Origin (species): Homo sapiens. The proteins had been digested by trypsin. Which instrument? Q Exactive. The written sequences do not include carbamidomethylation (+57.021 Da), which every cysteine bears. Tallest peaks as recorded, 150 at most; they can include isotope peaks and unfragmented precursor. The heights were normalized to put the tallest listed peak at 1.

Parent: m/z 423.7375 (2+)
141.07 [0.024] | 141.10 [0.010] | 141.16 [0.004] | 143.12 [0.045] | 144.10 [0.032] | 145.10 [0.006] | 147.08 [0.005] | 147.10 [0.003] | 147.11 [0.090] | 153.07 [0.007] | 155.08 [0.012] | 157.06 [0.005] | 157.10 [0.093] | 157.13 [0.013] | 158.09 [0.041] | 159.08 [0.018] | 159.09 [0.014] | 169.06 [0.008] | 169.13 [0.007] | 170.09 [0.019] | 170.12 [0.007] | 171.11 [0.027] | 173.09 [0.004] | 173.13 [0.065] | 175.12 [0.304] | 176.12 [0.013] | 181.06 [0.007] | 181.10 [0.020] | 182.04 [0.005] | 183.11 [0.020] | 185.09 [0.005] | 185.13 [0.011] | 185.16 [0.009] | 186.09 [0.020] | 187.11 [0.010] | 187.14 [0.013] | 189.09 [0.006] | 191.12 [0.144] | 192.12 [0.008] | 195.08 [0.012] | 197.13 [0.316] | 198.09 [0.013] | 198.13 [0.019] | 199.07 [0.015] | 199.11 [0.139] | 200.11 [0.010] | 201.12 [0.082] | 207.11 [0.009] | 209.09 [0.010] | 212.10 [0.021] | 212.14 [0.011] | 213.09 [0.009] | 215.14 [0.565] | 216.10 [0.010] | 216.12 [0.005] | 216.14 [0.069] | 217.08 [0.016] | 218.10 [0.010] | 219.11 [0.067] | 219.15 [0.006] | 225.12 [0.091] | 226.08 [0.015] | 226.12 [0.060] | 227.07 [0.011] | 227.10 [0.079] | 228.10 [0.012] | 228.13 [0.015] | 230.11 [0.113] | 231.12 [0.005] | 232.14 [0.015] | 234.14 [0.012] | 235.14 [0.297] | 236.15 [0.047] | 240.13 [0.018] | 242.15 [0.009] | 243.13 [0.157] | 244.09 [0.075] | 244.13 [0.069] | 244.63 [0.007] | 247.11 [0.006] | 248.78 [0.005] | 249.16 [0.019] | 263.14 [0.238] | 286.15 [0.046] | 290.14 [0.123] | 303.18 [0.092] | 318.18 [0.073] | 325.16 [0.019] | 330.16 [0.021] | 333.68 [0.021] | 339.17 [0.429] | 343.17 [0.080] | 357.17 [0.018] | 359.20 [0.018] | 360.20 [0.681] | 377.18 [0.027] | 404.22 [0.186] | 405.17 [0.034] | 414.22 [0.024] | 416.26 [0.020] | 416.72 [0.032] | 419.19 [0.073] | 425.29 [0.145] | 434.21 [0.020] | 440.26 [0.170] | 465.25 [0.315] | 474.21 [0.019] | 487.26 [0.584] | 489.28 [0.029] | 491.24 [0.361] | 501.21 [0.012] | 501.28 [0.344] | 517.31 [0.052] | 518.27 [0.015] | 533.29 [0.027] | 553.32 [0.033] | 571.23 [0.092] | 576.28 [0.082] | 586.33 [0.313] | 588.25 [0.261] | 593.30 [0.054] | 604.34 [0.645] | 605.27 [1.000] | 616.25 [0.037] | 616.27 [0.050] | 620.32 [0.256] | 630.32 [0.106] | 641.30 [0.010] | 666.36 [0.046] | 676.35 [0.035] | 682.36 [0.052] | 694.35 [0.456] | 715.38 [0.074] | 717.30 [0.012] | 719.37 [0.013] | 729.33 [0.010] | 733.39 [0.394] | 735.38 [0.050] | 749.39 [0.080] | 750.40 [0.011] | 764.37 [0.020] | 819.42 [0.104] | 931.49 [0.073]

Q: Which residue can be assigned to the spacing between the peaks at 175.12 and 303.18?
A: For a gap of 128.06, the match is glutamine (Q), with residue mass 128.06.

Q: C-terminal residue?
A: Arginine, R.

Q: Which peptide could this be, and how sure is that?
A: IESITQR, near certain, 99%

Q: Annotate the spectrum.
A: 158.09 (y1-NH3) | 175.12 (y1) | 176.12 (y1 iso1) | 215.14 (a2) | 216.14 (a2 iso1) | 225.12 (b2-H2O) | 243.13 (b2) | 286.15 (y2-NH3) | 303.18 (y2) | 330.16 (b3) | 404.22 (y3) | 517.31 (y4) | 586.33 (y5-H2O) | 604.34 (y5) | 715.38 (y6-H2O) | 733.39 (y6)

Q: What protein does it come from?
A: Vascular endothelial growth factor receptor 1 (FLT1, P17948), residues 502 to 508.